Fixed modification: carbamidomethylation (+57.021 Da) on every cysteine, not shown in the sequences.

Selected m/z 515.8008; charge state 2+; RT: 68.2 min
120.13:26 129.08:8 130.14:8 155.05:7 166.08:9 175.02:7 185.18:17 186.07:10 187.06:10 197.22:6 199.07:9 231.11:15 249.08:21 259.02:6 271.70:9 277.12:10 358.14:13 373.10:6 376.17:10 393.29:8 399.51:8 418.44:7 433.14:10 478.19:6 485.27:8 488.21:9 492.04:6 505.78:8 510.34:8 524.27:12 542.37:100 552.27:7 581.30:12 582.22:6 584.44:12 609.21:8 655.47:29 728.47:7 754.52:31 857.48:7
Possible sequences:
1. EFVLPFLR(+10) (99%)
PTMs: a heavy SILAC label on R8
Elemental formula: C45[13C]6H77N7[15N]4O11
Calculated monoisotopic mass: 1029.5887 Da
Intensity explained: 53%
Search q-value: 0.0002
Source protein: Gem-associated protein 4 (GEMIN4, P57678)
Precursor neutral mass: 1029.587 Da
Residues the ladder does not order: E1-F2, P5-L7
Peak annotations: immonium F 120.13; y1 185.18; a2 249.08; b2-H2O 259.02; y4^2 271.70; b2 277.12; b3-H2O 358.14; b3 376.17; y4 542.37; y5 655.47; y6 754.52

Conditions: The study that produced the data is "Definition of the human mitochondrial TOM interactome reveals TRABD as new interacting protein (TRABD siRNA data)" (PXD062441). The sample derives from Homo sapiens. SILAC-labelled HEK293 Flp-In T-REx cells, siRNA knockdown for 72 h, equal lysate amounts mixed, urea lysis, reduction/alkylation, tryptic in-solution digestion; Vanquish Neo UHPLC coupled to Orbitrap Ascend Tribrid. Sample conditions: strain: HEK293 Flp-In T-REx; material: whole cell lysate; medium: SILAC DMEM high glucose with 10% dialyzed FBS; time: 72 h after siRNA transfection; silac mix: TRABD siRNA versus non-targeting siRNA. The digestion used trypsin. Tandem mass spectra were obtained on Orbitrap Ascend by means of HCD fragmentation. Expect fragment mass errors of up to 0.5 m/z.